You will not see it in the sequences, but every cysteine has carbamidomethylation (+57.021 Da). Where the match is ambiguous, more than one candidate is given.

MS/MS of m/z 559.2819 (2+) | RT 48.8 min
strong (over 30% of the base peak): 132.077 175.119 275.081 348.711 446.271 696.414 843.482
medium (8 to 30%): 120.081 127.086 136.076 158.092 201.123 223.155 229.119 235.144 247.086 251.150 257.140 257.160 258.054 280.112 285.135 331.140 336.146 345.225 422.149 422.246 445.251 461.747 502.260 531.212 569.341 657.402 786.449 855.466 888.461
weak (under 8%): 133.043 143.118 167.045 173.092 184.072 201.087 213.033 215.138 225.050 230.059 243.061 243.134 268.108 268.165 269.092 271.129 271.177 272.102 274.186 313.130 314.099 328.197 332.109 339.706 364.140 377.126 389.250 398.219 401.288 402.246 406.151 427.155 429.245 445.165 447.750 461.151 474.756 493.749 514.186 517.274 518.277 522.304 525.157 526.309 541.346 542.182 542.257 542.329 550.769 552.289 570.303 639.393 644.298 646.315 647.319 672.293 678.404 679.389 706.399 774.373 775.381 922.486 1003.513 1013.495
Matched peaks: 175.119 [y(1)], 274.186 [y(2)], 345.225 [y(3)], 446.271 [y(4)], 696.414 [y(6)], 348.711 [y(6)++], 843.482 [y(7)], 422.246 [y(7)++], 1003.513 [y(8)], 502.260 [y(8)++], 275.081 [b(2)], 422.149 [b(3)], 672.293 [b(5)], 158.092 [y(1)-NH3], 257.160 [y(2)-NH3], 328.197 [y(3)-NH3], 429.245 [y(4)-NH3], 541.346 [y(5)-H2O], 542.329 [y(5)-NH3], 271.177 [y(5)-H2O++], 678.404 [y(6)-H2O], 679.389 [y(6)-NH3], 339.706 [y(6)-H2O++], 493.749 [y(8)-NH3++], 258.054 [b(2)-NH3], 542.182 [b(4)-NH3], 247.086 [a(2)], 644.298 [a(5)], 550.769 [parent-NH3++], 173.092 [int TA], 215.138 [int IT], 223.155 [int HI-CO], 251.150 [int HI], 257.140 [int FH-CO], 285.135 [int FH], 398.219 [int FHI], 445.165 [int CFH], 120.081 [F immonium], 133.043 [C(cam) immonium]
What it could be:
1) NCFHITAVR 99%
Mods: only the fixed ones | Monoisotopic mass: 1116.5498 Da | Precursor mass error: -0.5 ppm | Bonds covered: 7 of 8 | Source protein: N-terminal EF-hand calcium-binding protein 2 (NECAB2, Q7Z6G3) | Neutral mass: 1116.549 Da | Residues the ladder does not order: H4-I5

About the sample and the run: This one is from Homo sapiens. Recorded for this sample: clinical group: histologically normal; time: fetal; material: brain; extract: basic reversed-phase peptide fractionation; method: basic reversed-phase fractionation, LTQ Orbitrap Elite; fraction: 08. The digestion used trypsin. Fragmentation | HCD.